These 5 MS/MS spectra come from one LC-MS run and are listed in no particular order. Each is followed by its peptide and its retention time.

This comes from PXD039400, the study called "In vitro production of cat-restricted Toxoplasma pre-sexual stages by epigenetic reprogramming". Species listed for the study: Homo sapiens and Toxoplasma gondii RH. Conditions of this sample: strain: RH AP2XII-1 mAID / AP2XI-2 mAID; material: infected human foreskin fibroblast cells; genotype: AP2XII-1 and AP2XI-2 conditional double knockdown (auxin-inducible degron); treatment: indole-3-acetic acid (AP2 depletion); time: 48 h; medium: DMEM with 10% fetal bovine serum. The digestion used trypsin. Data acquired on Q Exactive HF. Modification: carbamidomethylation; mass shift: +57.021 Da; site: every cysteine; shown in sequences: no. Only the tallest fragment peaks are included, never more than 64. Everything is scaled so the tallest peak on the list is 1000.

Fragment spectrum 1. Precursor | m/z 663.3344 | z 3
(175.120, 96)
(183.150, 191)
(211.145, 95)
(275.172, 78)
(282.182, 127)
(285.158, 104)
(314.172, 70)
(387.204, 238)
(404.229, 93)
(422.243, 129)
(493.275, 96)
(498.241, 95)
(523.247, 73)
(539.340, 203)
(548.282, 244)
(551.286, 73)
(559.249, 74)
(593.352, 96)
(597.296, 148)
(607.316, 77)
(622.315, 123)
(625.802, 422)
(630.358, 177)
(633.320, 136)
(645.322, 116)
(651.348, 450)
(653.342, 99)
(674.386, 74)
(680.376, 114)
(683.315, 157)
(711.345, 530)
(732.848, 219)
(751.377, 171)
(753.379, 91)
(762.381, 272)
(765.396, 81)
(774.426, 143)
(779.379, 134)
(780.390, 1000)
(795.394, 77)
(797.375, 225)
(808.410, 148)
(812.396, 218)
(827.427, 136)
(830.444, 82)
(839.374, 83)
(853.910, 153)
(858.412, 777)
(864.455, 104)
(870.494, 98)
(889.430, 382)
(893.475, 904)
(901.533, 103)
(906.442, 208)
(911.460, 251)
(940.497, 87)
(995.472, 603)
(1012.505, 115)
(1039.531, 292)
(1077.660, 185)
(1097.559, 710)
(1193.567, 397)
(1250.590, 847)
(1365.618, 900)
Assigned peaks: 175.12: y1 | 183.15: a2 | 211.15: b2 | 282.18: b3 | 314.17: int(AIE) | 498.24: y8 2+ | 548.28: y5 | 597.30: y10 2+ | 625.80: y11 2+ | 683.32: y12 2+ | 711.35: y6 | 732.85: y13 2+ | 797.38: y14 2+ | 853.91: y15 2+ | 858.41: y7 | 889.43: y16 2+ | 995.47: y8 | 1193.57: y10 | 1250.59: y11 | 1365.62: y12
Peptide call: PIAIEVDGPTHFYANSTR
ID confidence: very high
Close rivals: -
Eluted at 117.2 min

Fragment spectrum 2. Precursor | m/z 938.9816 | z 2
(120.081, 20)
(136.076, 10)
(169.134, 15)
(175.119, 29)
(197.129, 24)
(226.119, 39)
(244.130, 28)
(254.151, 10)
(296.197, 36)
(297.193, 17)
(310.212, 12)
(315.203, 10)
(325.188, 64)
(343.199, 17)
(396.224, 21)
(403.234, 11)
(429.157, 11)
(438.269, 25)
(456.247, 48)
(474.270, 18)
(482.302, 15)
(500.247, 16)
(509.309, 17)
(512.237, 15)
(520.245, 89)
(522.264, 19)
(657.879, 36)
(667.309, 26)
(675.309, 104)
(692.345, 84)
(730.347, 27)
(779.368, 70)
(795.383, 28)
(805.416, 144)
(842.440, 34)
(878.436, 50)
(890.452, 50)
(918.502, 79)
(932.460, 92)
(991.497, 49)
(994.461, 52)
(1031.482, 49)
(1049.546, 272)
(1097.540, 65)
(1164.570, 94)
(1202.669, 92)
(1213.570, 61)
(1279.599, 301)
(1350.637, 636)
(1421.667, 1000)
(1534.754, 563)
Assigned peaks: 175.12: y1 | 226.12: b3-H2O | 244.13: b3 | 315.20: a4 | 325.19: b4-H2O | 343.20: b4 | 403.23: y3 | 438.27: b5-H2O | 474.27: y4 | 509.31: b6-H2O | 667.31: y11-NH3 2+ | 675.31: y5-NH3 | 692.35: y5 | 805.42: y6 | 918.50: y7 | 1049.55: y8 | 1164.57: y9 | 1279.60: y10 | 1350.64: y11 | 1421.67: y12 | 1534.75: y13
Peptide call: AATVIAADDMLLW[+31.9898]ALDR
ID confidence: high
Close rivals: -
Eluted at 312.3 min

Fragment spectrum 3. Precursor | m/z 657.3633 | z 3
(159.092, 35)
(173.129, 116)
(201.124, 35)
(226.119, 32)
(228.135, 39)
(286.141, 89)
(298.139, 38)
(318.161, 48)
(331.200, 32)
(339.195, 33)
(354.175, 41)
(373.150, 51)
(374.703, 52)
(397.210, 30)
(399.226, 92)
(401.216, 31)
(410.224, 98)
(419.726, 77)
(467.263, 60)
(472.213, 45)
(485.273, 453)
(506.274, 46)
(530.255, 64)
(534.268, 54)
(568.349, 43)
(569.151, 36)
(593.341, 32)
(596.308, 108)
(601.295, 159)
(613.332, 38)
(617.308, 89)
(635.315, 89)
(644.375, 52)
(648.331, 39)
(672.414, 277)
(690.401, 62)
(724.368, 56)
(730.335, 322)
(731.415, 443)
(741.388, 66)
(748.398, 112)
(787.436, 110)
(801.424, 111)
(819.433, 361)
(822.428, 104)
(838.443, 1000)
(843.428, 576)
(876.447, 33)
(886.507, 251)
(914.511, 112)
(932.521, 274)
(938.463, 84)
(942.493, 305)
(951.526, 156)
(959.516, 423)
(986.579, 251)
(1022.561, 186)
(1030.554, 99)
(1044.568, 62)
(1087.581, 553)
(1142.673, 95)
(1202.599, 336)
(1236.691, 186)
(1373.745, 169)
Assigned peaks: 173.13: a2 | 201.12: b2 | 298.14: int(PEA) | 331.20: y3 | 354.18: int(PQQ) | 397.21: int(PEAV) | 419.73: y8 2+ | 467.26: y5-H2O | 485.27: y5 | 534.27: int(PEAVH) | 596.31: y6-NH3 | 613.33: y6 | 635.32: int(PEAVHT) | 724.37: y7-NH3 | 741.39: y7 | 838.44: y8 | 951.53: y9 | 1022.56: y10 | 1236.69: y12 | 1373.75: y13
Peptide call: SIPEAVHTLALPQQPGPSK
ID confidence: very high
Close rivals: -
Eluted at 103.0 min

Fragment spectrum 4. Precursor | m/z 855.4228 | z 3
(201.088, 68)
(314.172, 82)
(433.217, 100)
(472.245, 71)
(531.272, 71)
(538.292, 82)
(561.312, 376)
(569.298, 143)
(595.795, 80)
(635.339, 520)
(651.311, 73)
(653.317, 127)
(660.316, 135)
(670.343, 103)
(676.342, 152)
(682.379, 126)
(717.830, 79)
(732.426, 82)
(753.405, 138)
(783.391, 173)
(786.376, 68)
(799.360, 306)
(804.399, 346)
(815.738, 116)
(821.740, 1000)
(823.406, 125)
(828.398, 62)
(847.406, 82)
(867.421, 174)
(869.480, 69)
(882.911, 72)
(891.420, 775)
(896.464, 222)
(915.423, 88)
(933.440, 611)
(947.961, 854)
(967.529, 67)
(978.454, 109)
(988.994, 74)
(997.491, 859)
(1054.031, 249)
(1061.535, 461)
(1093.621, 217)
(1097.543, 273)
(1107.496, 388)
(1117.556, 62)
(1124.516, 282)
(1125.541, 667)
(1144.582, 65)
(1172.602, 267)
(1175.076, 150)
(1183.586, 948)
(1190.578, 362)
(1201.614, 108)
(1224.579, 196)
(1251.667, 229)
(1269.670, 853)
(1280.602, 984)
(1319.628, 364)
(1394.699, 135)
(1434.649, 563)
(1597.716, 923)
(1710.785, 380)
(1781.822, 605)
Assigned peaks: 433.22: y4 | 531.27: y9 2+ | 561.31: y5 | 569.30: int(PN[+0.9840]GSIV) | 595.80: y10 2+ | 651.31: y11-H2O 2+ | 653.32: b7-NH3 | 660.32: y11 2+ | 670.34: b7 | 676.34: y6 | 717.83: y12 2+ | 799.36: y13 2+ | 804.40: y7 | 821.74: y22 3+ | 882.91: y15-NH3 2+ | 891.42: y15 2+ | 915.42: y8-H2O | 933.44: y8 | 947.96: y16 2+ | 988.99: y17-NH3 2+ | 997.49: y17 2+ | 1054.03: y18 2+ | 1061.54: y9 | 1097.54: y19 2+ | 1117.56: y20-NH3 2+ | 1175.08: y21-NH3 2+ | 1183.59: y21 2+ | 1190.58: y10 | 1319.63: y11 | 1434.65: y12 | 1597.72: y13 | 1710.79: y14 | 1781.82: y15
Peptide call: TPN[+0.9840]GSIVIALYDEEKEQDKGNSR
ID confidence: high
Close rivals: -
Eluted at 161.4 min

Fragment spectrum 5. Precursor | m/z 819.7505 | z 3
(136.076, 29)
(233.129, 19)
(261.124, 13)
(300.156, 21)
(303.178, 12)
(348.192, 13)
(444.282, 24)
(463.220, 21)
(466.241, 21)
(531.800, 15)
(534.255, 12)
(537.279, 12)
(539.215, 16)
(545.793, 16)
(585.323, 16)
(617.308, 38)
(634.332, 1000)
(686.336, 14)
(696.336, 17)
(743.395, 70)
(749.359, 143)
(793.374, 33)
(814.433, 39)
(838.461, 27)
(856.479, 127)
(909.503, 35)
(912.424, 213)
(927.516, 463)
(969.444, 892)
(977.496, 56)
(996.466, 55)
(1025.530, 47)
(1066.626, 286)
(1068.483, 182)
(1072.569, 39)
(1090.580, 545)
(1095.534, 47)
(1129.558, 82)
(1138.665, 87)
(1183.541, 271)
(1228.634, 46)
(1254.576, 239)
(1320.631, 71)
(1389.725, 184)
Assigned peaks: 136.08: Y immonium | 300.16: int(LAD) | 303.18: y3 | 348.19: int(LAY) | 463.22: int(YLAD) | 466.24: y4 | 537.28: y5 | 545.79: b10 2+ | 585.32: b5 | 617.31: y6-NH3 | 634.33: y6 | 743.40: b7 | 749.36: y7 | 838.46: b8-H2O | 856.48: b8 | 909.50: b9-H2O | 912.42: y8 | 927.52: b9 | 969.44: y9 | 1072.57: b10-H2O | 1090.58: b10 | 1183.54: y11 | 1254.58: y12 | 1389.73: b13
Peptide call: LKVEDSALAYLADVGYDPAYGAR
ID confidence: very high
Close rivals: -
Eluted at 239.0 min